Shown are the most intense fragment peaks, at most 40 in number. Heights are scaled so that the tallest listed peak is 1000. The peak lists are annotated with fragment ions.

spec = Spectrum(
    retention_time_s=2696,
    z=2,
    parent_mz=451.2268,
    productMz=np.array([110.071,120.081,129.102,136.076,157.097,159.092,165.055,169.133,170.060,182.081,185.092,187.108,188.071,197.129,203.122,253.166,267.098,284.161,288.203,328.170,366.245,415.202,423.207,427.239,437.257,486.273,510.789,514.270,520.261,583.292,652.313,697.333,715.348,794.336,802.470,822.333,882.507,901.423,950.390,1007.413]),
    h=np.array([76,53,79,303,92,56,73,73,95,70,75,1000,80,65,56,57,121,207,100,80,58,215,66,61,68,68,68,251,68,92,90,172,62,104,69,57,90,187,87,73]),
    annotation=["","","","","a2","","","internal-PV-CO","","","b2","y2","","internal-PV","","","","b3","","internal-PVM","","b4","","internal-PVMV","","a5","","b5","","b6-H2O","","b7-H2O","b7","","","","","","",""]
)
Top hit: SPVMVSNPA (prob. 99%)
Backbone bonds with an ion: 5 of 8
Protein match: Host cell factor 1 (HCFC1, P51610)
Protein's organism: Homo sapiens
Neutral mass: 900.439 Da

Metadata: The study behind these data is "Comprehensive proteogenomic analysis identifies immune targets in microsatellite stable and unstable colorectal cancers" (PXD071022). The sample is from Homo sapiens. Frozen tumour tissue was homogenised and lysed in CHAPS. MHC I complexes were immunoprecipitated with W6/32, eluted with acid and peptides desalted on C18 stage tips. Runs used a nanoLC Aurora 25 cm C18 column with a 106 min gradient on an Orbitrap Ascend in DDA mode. Recorded for this sample: material: primary tumor tissue (colon); clinical group: colorectal adenocarcinoma; extract: HLA class I peptides (W6/32 immunoprecipitation). Was there a digestion step? No, the peptides were measured without protease treatment. Acquisition instrument: Orbitrap Ascend.